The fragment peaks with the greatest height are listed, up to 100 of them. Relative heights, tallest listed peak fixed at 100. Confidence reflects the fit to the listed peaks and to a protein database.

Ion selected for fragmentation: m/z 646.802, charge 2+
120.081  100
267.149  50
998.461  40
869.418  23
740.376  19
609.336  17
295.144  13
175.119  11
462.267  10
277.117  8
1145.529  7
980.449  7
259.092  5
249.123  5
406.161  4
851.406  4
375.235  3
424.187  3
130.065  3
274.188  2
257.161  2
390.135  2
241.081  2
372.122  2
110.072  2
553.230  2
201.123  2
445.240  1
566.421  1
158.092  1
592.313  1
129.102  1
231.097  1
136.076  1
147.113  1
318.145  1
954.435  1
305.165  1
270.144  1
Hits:
1. FFEEMFSTVR: 99%
Modifications: none; Chemical formula: C60H85N13O17S; Neutral mass: 1291.589 Da
Annotated peaks:
- imm(F), 120.08
- a2, 267.15
- y8, 998.46
- y7, 869.42
- y6, 740.38
- y5, 609.34
- b2, 295.14
- y1, 175.12
- y4, 462.27
- int. FE, 277.12
- y9, 1145.53
- y8-H2O, 980.45
- int. EE, 259.09
- int. FE-CO, 249.12
- int. FEE, 406.16
- y7-H2O, 851.41
- y3, 375.24
- b3, 424.19
- y2, 274.19
- y2-NH3, 257.16
- int. EEM, 390.14
- int. EE-H2O, 241.08
- int. EEM-H2O, 372.12
- b4, 553.23
- int. TV, 201.12
- y4-NH3, 445.24
- y1-NH3, 158.09
- y5-NH3, 592.31
- int. EE-CO, 231.10

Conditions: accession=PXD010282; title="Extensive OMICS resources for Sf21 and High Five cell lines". Organisms in this study: Spodoptera frugiperda and Trichoplusia ni. Recorded for this sample: strain: Sf21; material: cells; extract: tryptic peptides, high pH reversed-phase prefractionated; method: MaxQuant Andromeda peak list, HCD FTMS. Digestion: trypsin. Processing: isotope clusters collapsed and converted to charge 1; other peaks left as measured.